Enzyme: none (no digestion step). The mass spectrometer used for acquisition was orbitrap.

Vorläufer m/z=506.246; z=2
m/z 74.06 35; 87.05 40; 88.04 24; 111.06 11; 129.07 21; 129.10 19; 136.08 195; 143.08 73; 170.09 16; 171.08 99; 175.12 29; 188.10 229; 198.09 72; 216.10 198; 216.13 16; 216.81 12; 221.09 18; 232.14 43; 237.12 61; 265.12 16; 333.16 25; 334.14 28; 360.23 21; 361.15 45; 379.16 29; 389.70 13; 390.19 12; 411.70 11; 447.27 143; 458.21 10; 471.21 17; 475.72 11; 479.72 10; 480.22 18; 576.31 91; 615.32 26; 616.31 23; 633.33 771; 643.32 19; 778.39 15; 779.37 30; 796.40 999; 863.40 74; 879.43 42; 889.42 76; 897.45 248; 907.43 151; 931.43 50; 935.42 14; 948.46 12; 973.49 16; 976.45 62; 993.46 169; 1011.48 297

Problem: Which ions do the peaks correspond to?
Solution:
- T immonium, 74.06
- a1, 87.05
- Y immonium, 136.08
- y1, 175.12
- a2, 188.10
- b2-18, 198.09
- b2, 216.10
- internal-YG, 221.09
- y2, 232.14
- internal-TY-28, 237.12
- internal-TY, 265.12
- y3, 360.23
- b3-18, 361.15
- b3, 379.16
- y7-18^2, 389.70
- y7-17^2, 390.19
- y4, 447.27
- y5, 576.31
- y6-18, 615.32
- y6-17, 616.31
- y6, 633.33
- y7-18, 778.39
- y7-17, 779.37
- y7, 796.40
- y8-18, 879.43
- y8, 897.45
- p, 1011.48

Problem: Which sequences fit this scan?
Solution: NTYGESKGR - 0.99

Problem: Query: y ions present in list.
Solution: y1, y2, y3, y4, y5, y6, y7 and y8.